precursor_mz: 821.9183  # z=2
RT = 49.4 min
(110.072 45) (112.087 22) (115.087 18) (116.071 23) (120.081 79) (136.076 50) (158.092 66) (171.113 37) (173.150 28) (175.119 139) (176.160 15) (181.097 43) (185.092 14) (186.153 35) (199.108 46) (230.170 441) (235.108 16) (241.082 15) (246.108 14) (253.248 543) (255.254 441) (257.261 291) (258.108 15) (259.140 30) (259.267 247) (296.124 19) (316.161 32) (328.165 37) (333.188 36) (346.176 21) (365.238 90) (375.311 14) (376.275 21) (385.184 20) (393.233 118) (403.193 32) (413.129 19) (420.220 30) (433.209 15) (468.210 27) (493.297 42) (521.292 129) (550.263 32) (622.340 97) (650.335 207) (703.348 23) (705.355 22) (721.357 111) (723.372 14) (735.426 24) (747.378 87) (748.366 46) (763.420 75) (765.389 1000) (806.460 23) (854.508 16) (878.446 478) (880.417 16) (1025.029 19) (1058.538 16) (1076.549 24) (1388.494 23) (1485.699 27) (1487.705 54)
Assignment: [TMT6plex]-YQELDPTFSGTR, 0.99
Molecular formula: C70[13C]4H112N17[15N]O24
Bond coverage: 9 of 11
Protein match: Alpha-soluble NSF attachment protein (KIW84_053848, A0A9D4WW82)
Neutral mass: 1641.822 Da
Annotation: 112.09 = Imm-R-NH3 | 120.08 = Imm-F | 136.08 = Imm-Y | 158.09 = y1-NH3 | 171.11 = internal-PT-CO | 175.12 = y1 | 181.10 = internal-PT-H2O | 199.11 = internal-PT | 230.17 = intact tag | 235.11 = internal-FS | 246.11 = internal-SGT | 258.11 = internal-QE | 259.14 = y2-NH3 | 316.16 = y3-NH3 | 328.17 = internal-PTF-H2O | 333.19 = y3 | 346.18 = internal-PTF | 365.24 = a1 | 393.23 = b1 | 403.19 = y4-NH3 | 420.22 = y4 | 433.21 = internal-PTFS | 493.30 = a2 | 521.29 = b2 | 550.26 = y5-NH3 | 622.34 = a3 | 650.34 = b3 | 735.43 = a4 | 747.38 = y7-H2O | 748.37 = y7-NH3 | 763.42 = b4 | 765.39 = y7 | 878.45 = b5 | 880.42 = y8 | 1058.54 = b7-H2O | 1076.55 = b7

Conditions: Sample: Lathyrus oleraceus subsp. oleraceus. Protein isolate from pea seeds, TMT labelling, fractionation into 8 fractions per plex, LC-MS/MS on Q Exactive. Sample details: material: seed protein isolate. The protein sample was treated with trypsin for digestion. Instrument for these spectra: Q Exactive.